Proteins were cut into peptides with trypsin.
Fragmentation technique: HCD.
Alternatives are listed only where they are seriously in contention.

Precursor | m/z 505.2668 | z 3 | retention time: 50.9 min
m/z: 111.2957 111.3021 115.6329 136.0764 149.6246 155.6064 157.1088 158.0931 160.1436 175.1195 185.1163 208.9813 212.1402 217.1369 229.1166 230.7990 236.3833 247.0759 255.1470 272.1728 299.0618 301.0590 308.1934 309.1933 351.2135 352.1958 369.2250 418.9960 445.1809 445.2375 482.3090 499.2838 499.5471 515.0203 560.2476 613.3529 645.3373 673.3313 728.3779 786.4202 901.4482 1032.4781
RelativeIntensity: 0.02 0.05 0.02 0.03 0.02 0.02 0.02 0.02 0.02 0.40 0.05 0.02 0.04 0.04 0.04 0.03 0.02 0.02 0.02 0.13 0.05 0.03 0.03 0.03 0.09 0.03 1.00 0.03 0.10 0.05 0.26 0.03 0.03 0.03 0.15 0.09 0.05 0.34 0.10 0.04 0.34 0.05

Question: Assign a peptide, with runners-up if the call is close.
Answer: [Gln->pyro-Glu]-QREYLLDMIPPR (prob. 99%)

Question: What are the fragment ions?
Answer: 136.0764 is Imm-Y, 157.1088 is y1-H2O+, 158.0931 is y1-NH3+, 175.1195 is y1+, 185.1163 is y3++, 229.1166 is int LD, 247.0759 is int DM, 255.1470 is y2-NH3+, 272.1728 is y2+, 351.2135 is y3-H2O+, 352.1958 is y3-NH3+, 369.2250 is y3+, 482.3090 is y4+, 560.2476 is b4+, 613.3529 is y5+, 645.3373 is a5+, 673.3313 is b5+, 728.3779 is y6+, 786.4202 is b6+, 901.4482 is b7+, 1032.4781 is b8+

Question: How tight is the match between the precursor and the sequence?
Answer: The m/z should be 505.2659 in theory, so the error is +1.8 ppm.